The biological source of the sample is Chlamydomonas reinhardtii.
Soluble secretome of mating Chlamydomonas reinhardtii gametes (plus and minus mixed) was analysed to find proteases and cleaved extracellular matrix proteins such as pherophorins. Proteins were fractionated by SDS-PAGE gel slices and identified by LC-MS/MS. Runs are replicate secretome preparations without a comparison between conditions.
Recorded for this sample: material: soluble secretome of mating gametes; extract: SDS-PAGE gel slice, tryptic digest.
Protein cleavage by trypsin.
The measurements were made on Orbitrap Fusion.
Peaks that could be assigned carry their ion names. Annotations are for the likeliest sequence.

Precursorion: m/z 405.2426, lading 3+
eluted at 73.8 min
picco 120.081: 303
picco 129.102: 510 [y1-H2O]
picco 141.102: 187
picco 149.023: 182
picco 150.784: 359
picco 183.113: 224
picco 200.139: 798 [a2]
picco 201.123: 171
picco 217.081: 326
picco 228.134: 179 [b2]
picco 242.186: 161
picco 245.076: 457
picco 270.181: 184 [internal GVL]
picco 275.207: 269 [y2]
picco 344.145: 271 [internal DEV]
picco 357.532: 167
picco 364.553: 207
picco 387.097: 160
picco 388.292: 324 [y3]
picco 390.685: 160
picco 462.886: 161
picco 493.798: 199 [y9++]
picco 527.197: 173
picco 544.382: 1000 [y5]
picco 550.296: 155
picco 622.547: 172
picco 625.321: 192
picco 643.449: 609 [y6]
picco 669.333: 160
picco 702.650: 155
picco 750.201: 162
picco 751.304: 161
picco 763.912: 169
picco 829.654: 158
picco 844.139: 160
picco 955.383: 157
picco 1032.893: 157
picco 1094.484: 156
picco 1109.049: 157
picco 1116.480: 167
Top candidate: NIDEVVGVLKK
Reliability: secure, 99%
Next best: none found
PTMs: none
Molecular formula: C54H96N14O17
Monoisotopic mass: 1212.7078 Da
Bond coverage: 5 of 10
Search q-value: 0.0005
Neutral mass: 1212.706 Da
Order not shown by the fragments: N1-I2, D3-V5, G7-V8